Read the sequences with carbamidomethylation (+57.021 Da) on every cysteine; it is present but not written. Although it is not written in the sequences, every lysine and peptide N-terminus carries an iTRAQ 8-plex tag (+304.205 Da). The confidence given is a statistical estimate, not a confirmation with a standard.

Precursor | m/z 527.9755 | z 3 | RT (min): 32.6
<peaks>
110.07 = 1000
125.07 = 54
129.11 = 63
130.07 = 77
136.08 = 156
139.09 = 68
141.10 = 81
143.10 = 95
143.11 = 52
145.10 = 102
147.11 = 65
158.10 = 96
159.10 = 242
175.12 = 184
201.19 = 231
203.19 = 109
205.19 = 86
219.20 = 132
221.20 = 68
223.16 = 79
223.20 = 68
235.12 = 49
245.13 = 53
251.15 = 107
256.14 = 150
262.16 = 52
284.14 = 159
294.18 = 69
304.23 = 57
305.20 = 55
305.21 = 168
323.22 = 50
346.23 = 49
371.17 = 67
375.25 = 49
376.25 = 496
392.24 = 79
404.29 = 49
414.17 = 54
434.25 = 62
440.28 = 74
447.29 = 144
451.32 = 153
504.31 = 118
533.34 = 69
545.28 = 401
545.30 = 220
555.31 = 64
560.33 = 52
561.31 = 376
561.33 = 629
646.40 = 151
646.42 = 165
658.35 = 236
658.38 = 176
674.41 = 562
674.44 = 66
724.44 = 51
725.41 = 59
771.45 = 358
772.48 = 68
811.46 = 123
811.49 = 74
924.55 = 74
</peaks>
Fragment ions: immonium H = 110.07 | y1 = 175.12 | y2-NH3 = 245.13 | internal-LH = 251.15 | internal-PW-CO = 256.14 | y2 = 262.16 | internal-PW = 284.14 | cleaved tag = 305.21 | b1 = 376.25 | b2 = 447.29 | b3 = 504.31 | a4 = 533.34 | y4 = 545.28 | b4 = 561.33 | a5 = 646.42 | y5 = 658.38 | b5 = 674.41 | y6 = 771.45 | b6 = 811.46 | b7 = 924.55
Proposed sequence: AAGGLHLLPWSR 99%
Mass error: -3.0 ppm
Explained intensity: 55%
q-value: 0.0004
Species: Felis catus
Precursor neutral mass: 1580.905 Da

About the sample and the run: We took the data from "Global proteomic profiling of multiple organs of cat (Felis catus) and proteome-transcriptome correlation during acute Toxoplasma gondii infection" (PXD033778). Species of origin: Felis catus. Experimental condition: time: 7 days post-infection. Digestion was done with trypsin. The peptides were measured on TripleTOF 5600.